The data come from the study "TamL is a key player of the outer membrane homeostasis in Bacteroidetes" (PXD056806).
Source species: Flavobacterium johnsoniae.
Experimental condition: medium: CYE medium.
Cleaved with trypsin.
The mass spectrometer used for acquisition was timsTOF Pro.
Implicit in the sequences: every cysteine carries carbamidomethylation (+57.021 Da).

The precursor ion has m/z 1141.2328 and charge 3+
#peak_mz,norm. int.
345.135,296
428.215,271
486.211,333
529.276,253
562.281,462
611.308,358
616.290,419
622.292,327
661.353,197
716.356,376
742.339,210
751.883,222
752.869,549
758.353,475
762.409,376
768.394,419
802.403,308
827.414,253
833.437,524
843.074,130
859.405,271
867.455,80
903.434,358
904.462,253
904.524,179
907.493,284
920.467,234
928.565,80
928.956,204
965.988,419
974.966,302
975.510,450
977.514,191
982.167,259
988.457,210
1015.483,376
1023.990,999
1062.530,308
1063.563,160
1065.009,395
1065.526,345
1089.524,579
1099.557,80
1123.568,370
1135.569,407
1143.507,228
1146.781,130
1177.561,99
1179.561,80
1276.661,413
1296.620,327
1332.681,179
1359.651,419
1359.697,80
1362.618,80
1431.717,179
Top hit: KADAAATETVDSTAVAVDSAATVVDSAAATVDSAAAK (fairly confident, 90%)
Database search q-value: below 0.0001
Species: Flavobacterium johnsoniae
Order taken from the database: K1-E8, V10-V15, V17-T22, D32-K37
Fragment assignments:
y_6 562.281
y_7 661.353
y_8 762.409
y_9 833.437
y_10 904.462
y_11 975.510
y_12 1062.530
y_13 1177.561
y_14 1276.661
y_29 2+ 1332.681
b_8 758.353
b_9 859.405
b_15 1431.717
b_15 2+ 716.356
b_16 2+ 751.883
b_22 2+ 1023.990
b_7-H2O 611.308
b_12-NH3 1143.507
b_13-H2O 2+ 622.292
b_20-H2O 2+ 928.956
b_22-NH3 2+ 1015.483
b_23-NH3 2+ 1065.009
precursor-NH3 3+ 1135.569